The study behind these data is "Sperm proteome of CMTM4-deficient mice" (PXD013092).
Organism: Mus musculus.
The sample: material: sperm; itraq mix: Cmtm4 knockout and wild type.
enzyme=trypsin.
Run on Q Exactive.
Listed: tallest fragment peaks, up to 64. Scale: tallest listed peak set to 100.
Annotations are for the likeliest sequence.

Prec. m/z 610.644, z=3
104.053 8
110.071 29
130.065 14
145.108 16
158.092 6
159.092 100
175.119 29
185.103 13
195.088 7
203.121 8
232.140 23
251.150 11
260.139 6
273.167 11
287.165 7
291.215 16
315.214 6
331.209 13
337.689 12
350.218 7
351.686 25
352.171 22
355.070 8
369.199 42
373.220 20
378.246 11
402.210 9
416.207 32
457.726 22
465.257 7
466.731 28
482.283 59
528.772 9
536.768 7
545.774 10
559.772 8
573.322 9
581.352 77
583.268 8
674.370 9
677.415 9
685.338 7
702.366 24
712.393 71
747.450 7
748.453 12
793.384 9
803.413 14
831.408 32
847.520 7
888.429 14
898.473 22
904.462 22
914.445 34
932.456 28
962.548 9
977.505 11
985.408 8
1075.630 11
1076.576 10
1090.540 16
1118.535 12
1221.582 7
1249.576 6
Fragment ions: 175.12 [y1 +R] | 232.14 [y2 +G] | 369.20 [y3 +H] | 185.10 [y3++] | 482.28 [y4 +I] | 581.35 [y5 +V] | 712.39 [y6 +M] | 898.47 [y7 +W] | 573.32 [b4] | 287.17 [b4++] | 702.37 [b5 +E] | 351.69 [b5++] | 831.41 [b6 +E] | 416.21 [b6++] | 932.46 [b7 +T] | 466.73 [b7++] | 1118.54 [b8 +W] | 559.77 [b8++] | 1249.58 [b9 +M] | 158.09 [y1-NH3] | 352.17 [y3-NH3] | 465.26 [y4-NH3] | 685.34 [b5-NH3] | 914.45 [b7-H2O] | 457.73 [b7-H2O++] | 674.37 [a5] | 803.41 [a6] | 904.46 [a7] | 1090.54 [a8] | 1221.58 [a9] | 195.09 [int. HG] | 251.15 [int. IH] | 350.22 [int. VIH] | 104.05 [M immonium] | 110.07 [H immonium] | 159.09 [W immonium] | 145.11 [whole tag]
Putative peptide: (itraq4)-RNSAEETWMVIHGR
Posterior probability: 0.99
Next best: -
Elemental formula: C75[13C]3H124N25[15N]O23S
Bonds covered: 10 of 13
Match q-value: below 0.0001
Source protein: Cytochrome b5 type B (Cyb5b, Q9CQX2)
Position in protein: 31-44
Neutral mass: 1828.910 Da